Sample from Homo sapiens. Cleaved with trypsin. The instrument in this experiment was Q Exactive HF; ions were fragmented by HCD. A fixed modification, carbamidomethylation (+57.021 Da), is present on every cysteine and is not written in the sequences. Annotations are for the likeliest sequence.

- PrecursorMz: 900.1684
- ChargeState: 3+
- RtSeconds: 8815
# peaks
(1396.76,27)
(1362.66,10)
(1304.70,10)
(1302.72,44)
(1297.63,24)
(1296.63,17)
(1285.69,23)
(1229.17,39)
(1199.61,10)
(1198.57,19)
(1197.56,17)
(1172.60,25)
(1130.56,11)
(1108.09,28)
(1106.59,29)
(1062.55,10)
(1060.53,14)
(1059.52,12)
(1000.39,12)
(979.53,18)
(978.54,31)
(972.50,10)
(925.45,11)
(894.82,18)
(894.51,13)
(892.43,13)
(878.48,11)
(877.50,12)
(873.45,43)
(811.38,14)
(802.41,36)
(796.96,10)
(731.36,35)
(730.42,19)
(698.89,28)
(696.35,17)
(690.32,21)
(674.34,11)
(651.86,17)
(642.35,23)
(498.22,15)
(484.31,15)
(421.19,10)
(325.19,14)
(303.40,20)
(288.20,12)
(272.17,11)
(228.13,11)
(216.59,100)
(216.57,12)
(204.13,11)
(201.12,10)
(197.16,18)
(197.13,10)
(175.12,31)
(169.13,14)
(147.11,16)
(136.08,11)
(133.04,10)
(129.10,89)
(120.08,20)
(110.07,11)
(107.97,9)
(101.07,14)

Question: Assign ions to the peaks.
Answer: 175.12 is y1 +R; 288.20 is y2 +I; 730.42 is y6; 877.50 is y7 +F; 978.54 is y8 +T; 1106.59 is y9 +Q; 1302.72 is y11 +PV; 651.86 is y11^2; 1108.09 is y19^2; 1172.60 is y20^2 +E; 1229.17 is y21^2 +L; 1285.69 is y22^2 +L; 484.31 is b4; 642.35 is b11^2; 1396.76 is b12 +I; 698.89 is b12^2; 796.96 is b14^2 +PV; 169.13 is b3-H2O^2; 894.51 is prec-NH3^3; 325.19 is internal-PVQ; 101.07 is immonium Q; 120.08 is immonium F

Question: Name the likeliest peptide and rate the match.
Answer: KLLEGEENRITIPVQTFSNLQIR, high

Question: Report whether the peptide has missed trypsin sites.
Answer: 2: after K1 and R9.

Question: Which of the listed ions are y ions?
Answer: y1, y2, y6, y7, y8, y9, y11, y19, y20, y21 and y22.

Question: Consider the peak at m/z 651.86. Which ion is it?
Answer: m/z 651.86 = y11^2; the last 11 residues (PVQTFSNLQIR), charge 2+.